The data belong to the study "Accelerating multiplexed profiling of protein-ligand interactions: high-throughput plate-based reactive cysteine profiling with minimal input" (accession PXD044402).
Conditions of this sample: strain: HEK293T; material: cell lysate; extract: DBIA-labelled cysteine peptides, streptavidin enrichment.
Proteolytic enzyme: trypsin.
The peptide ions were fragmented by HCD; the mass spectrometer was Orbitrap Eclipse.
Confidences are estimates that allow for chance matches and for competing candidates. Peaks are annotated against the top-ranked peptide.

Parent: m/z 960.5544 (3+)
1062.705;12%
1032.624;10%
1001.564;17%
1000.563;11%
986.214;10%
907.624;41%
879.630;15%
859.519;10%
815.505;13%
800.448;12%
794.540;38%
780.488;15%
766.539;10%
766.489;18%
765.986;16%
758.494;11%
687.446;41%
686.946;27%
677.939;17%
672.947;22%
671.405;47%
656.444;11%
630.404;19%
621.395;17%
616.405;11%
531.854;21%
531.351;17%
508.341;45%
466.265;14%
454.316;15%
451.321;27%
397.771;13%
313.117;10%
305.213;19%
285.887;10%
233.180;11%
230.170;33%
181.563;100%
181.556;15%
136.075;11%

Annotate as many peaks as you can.
y3 671.405, y2 508.341, b3 907.624, b8^2+ isotope 687.446, b2 794.540, b8^2+ 686.946, y1 451.321, b5^2+ isotope 531.854, b7^2+ 630.404, cleaved tag 305.213, b8-18^2+ 677.939, b7-18^2+ 621.395, b5^2+ 531.351, a3 879.630, b3^2+ 454.316, internal PGPTL 466.265, b10^2+ 815.505, b2^2+ 397.771, y4 800.448, y6 1000.563, imm. Y 136.075, a2 766.539

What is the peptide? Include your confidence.
[TMTpro]-GK[TMTpro]LPGPTLWASYSLEYGK[TMTpro] (0.99)

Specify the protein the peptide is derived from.
Adenine phosphoribosyltransferase (APRT, P07741), residues 90 to 107.